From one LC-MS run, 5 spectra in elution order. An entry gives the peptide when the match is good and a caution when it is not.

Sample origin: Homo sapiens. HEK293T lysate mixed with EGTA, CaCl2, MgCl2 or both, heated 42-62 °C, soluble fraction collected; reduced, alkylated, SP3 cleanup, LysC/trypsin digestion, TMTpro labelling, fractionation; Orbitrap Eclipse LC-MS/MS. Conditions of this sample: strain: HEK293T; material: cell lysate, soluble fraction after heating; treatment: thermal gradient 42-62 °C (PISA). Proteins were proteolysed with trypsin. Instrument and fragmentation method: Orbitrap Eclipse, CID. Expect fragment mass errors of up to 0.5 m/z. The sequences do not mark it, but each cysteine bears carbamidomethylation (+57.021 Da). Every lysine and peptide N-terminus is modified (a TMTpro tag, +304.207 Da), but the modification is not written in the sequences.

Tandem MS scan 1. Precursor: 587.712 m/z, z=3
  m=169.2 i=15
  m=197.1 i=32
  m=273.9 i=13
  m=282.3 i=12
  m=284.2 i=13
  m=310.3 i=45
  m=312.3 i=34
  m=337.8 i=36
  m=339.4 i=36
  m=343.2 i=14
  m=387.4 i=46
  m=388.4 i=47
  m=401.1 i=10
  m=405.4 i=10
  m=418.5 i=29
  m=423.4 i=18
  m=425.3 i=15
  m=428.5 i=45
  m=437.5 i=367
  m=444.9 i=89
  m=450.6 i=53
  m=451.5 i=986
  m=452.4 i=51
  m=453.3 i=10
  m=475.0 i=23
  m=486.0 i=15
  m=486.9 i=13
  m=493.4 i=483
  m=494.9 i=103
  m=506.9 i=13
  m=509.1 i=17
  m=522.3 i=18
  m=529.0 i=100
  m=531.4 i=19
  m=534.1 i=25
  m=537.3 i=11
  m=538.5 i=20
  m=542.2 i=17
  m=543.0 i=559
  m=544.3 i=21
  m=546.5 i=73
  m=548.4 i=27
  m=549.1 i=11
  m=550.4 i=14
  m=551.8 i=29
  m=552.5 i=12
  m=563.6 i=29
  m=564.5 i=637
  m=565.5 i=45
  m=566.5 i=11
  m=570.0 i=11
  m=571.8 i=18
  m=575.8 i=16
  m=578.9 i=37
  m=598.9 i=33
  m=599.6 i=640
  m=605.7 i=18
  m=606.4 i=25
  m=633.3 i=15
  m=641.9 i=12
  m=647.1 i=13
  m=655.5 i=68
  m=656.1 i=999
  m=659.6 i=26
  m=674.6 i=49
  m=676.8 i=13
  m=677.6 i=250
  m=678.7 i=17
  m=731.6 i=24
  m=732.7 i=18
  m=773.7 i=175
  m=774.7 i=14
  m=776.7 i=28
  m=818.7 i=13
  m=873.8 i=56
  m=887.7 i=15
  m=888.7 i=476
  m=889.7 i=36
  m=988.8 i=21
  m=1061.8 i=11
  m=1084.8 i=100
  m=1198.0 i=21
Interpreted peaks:
ion	m/z
y1 +K	451.5
y2 +L	564.5
y3 +L	677.6
y3++	339.4
y4 +V	776.7
y5 +P	873.8
y5++	437.5
y6 +D	988.8
y6++	494.9
b1 +L	418.5
b2 +Q	546.5
b3 +Q	674.6
b4 +V	773.7
b5 +D	888.7
b5++	444.9
b6++ +P	493.4
b7 +V	1084.8
b7++	543.0
b8++ +L	599.6
b9++ +L	656.1
y3-H2O	659.6
b7-H2O++	534.1
y1 isotope	452.4
y2 isotope	565.5
y3 isotope	678.7
b4 isotope	774.7
b5 isotope	889.7
Candidate: LQQVDPVLLK
Estimated probability: 99%
Lower-ranked matches: none
Modifications: only the fixed ones
Backbone bonds with an ion: 9 of 9
Measured neutral mass: 1760.114 Da

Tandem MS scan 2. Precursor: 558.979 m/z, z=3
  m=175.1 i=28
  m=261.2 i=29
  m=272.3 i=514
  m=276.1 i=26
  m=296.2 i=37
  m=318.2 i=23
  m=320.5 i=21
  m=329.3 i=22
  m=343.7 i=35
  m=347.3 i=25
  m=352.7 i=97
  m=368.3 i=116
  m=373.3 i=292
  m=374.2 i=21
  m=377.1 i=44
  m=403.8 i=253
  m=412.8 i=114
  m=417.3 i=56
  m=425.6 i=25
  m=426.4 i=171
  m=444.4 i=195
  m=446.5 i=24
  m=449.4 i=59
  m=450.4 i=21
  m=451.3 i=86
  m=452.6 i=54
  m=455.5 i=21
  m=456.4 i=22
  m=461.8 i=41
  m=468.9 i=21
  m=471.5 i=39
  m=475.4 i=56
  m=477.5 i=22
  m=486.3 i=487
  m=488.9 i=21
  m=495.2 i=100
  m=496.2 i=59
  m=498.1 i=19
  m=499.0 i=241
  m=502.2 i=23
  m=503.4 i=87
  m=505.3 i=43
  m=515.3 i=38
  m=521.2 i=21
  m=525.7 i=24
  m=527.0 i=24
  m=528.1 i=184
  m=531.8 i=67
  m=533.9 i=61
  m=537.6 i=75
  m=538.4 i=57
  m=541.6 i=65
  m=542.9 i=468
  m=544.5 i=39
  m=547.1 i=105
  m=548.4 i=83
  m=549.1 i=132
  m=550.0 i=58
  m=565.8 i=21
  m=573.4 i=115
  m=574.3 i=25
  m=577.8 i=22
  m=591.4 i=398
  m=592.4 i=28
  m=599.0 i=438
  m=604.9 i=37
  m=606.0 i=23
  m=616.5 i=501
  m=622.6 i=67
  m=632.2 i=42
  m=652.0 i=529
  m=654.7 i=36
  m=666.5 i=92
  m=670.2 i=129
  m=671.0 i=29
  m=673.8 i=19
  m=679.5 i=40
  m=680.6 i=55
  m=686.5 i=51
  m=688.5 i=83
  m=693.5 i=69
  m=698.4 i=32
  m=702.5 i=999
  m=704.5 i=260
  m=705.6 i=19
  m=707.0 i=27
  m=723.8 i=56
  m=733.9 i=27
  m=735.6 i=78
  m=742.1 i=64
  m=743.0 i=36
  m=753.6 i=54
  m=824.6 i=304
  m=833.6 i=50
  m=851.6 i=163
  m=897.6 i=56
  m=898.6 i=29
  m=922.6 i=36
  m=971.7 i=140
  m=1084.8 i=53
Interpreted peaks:
ion	m/z
y2 +PR	272.3
y3 +T	373.3
y4 +A	444.4
y5 +M[Oxidation]	591.4
y6 +L	704.5
y6++	352.7
y7 +F	851.6
y8 +A	922.6
y8++	461.8
b2 +VV	503.4
b3 +Y	666.5
b4 +S	753.6
b5 +A	824.6
b6 +F	971.7
b6++	486.3
b7 +L	1084.8
b7++	542.9
b8++ +M[Oxidation]	616.5
b9++ +A	652.0
b10++ +T	702.5
y5-H2O	573.4
y7++ or y4-H2O	426.4
y3 isotope	374.2
y5-H2O isotope	574.3
y5 isotope	592.4
y6 isotope	705.6
Candidate: VVYSAFLM[Oxidation]ATPR
Estimated probability: 99%
Lower-ranked matches: none
Modifications: oxidation on M8
Backbone bonds with an ion: 9 of 11
Measured neutral mass: 1673.915 Da

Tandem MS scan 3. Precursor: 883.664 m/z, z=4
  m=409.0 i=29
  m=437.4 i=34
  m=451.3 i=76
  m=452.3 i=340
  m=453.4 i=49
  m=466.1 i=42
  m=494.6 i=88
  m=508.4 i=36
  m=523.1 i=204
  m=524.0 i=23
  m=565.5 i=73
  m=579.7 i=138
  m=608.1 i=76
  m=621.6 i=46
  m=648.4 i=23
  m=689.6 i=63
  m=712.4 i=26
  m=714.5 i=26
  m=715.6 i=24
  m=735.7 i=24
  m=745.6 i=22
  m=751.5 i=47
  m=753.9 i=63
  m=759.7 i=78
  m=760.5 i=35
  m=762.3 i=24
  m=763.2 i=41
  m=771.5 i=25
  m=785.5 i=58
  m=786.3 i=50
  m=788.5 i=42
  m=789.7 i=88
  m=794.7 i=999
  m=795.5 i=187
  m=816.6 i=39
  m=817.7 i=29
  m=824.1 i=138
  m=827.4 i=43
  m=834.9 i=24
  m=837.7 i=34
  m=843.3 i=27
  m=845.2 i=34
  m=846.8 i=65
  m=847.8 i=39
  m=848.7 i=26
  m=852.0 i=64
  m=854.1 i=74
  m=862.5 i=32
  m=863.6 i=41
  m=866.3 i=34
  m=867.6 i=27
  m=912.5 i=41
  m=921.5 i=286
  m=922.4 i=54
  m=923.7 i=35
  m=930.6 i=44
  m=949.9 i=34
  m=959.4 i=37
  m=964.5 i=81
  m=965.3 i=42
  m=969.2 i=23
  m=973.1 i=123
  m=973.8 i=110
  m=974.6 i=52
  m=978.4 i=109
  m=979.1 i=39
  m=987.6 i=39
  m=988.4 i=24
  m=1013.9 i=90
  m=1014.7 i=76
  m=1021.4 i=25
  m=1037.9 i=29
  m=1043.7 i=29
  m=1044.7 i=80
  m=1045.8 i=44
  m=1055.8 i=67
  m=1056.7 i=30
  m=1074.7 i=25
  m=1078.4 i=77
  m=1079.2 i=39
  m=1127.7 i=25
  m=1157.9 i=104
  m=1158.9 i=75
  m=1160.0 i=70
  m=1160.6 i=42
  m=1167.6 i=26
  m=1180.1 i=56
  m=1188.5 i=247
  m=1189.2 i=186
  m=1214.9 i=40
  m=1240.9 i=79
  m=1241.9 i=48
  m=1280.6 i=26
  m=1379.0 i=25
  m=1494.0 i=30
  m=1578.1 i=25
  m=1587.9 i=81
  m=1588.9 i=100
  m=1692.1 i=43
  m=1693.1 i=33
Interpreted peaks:
ion	m/z
y4	508.4
y5 +G	565.5
y6 +M[Oxidation]	712.4
y10	1074.7
y15	1587.9
y15++	794.7
y19++	978.4
y20++ +A	1013.9
y23++ +GYE	1188.5
b1 +F	452.3
b4 +PPL	759.7
b5 +G	816.6
b9	1044.7
b9++	523.1
b10 +I	1157.9
b10++	579.7
b11 +G	1214.9
b14 +YEA	1578.1
b14++	789.7
b15 +N	1692.1
b18++ +PGV	973.1
b18-H2O++	964.5
y9++ or b8++	494.6
b1 isotope	453.4
b4 isotope	760.5
b9 isotope	1045.8
b10 isotope	1158.9
y15 isotope	1588.9
b15 isotope	1693.1
Candidate: FPPLGGGGGIGYEANPGVPPATM[Oxidation]SGSMM[Oxidation]GSDMR
Estimated probability: 55%
Lower-ranked matches: FPPLGGGGGIGYEANPGVPPATM[Oxidation]SGSMMGSDM[Oxidation]R 20%; FPPLGGGGGIGYEANPGVPPATM[Oxidation]SGSM[Oxidation]MGSDMR 15%; FPPLGGGGGIGYEANPGVPPATMSGSM[Oxidation]M[Oxidation]GSDMR 5%
Measured neutral mass: 3530.627 Da

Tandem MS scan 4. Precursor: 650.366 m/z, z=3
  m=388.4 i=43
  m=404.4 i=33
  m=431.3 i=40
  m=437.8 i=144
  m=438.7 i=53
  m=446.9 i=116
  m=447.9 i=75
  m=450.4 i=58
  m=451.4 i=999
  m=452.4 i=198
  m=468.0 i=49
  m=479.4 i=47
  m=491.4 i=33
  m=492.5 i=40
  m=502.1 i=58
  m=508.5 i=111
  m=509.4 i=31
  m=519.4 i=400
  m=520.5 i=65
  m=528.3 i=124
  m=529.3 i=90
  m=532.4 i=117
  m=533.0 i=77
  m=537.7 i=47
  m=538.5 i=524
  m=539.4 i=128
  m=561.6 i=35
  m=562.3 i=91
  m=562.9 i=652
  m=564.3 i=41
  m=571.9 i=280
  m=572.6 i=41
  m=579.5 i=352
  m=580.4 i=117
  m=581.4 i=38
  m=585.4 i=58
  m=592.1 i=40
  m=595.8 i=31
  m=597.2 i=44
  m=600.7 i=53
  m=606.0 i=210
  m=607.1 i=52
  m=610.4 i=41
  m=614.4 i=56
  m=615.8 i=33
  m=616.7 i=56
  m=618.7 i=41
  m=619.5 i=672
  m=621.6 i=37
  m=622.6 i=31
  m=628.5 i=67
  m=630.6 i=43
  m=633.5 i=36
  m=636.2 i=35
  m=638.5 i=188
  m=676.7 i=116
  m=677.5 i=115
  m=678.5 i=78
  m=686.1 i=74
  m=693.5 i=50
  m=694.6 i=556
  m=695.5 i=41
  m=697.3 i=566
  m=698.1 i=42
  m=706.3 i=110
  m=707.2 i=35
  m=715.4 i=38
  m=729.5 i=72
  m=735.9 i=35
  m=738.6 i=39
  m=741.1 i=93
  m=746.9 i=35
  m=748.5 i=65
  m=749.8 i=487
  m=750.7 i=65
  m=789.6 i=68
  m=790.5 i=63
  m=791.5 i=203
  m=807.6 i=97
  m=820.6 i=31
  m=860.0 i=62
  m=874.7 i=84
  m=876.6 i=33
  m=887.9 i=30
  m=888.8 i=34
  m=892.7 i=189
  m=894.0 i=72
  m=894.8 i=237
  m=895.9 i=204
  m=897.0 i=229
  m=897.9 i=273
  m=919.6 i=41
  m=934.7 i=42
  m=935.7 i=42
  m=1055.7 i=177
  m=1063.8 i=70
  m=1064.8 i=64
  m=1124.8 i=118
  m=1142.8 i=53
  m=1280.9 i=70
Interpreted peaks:
ion	m/z
y1 +K	451.4
y2 +Q	579.5
y3 +D	694.6
y4 +L	807.6
b4	791.5
b5 +T	892.7
b5++	446.9
b6 +Y	1055.7
b6++	528.3
b7 +S	1142.8
b7++	571.9
y4-H2O	789.6
b5-H2O	874.7
b5-H2O++	437.8
b6-H2O++	519.4
b7-H2O++	562.9
b8-H2O++	619.5
y10++ or b10++	749.8
y2 isotope	580.4
y3 isotope	695.5
Candidate: FPEITYSLDQK
Estimated probability: 99%
Lower-ranked matches: none
Modifications: only the fixed ones
Backbone bonds with an ion: 7 of 10
Measured neutral mass: 1948.076 Da

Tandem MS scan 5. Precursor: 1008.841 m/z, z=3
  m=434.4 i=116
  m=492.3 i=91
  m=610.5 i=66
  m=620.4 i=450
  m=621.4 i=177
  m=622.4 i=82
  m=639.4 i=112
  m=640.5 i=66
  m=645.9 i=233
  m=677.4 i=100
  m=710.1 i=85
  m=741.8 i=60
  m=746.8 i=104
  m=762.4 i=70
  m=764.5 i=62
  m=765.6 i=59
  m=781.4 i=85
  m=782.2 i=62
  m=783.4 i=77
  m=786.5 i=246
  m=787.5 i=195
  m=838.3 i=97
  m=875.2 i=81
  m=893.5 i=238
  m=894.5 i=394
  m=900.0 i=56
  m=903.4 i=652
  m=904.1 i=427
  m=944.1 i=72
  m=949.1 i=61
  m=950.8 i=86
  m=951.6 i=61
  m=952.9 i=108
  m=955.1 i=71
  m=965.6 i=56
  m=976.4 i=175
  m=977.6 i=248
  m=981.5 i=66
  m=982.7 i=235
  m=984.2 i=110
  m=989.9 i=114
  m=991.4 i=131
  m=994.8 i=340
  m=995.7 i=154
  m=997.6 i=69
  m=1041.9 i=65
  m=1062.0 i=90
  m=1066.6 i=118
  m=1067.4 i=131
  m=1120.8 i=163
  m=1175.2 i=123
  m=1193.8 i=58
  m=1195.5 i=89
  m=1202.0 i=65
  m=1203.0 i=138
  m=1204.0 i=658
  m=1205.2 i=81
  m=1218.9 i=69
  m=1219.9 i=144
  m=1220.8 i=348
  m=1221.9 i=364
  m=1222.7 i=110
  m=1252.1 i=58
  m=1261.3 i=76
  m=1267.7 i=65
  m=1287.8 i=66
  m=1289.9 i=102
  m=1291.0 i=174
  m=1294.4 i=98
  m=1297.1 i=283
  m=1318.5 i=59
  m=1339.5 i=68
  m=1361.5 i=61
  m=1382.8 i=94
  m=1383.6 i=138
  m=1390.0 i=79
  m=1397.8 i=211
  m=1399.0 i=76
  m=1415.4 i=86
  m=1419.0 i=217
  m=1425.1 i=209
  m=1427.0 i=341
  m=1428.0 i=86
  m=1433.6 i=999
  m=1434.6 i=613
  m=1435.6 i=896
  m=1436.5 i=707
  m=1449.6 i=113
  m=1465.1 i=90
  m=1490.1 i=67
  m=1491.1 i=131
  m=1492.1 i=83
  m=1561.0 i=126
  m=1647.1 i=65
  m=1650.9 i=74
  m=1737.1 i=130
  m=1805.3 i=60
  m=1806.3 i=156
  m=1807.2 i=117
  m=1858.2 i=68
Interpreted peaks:
ion	m/z
y4	492.3
y5 +F	639.4
y6 +F	786.5
y7 +K	1218.9
y8 +A	1289.9
y9 +E	1419.0
y9++	710.1
y10 +A	1490.1
y11 +A	1561.0
y11++	781.4
y13 +PF	1805.3
y13++	903.4
y16++ +TPE	1066.6
b1 +E	434.4
b3 +AD	620.4
b4 +G	677.4
b5 +S	764.5
b6 +E	893.5
b7 +T	994.8
b9 +PE	1220.8
b15++	904.1
b17++ +KF	1193.8
b3 isotope	621.4
b7 isotope	995.7
Candidate: EADGSETPEPFAAEAKFFTESR
Estimated probability: 99%
Lower-ranked matches: none
Modifications: only the fixed ones
Backbone bonds with an ion: 15 of 21
Measured neutral mass: 3023.501 Da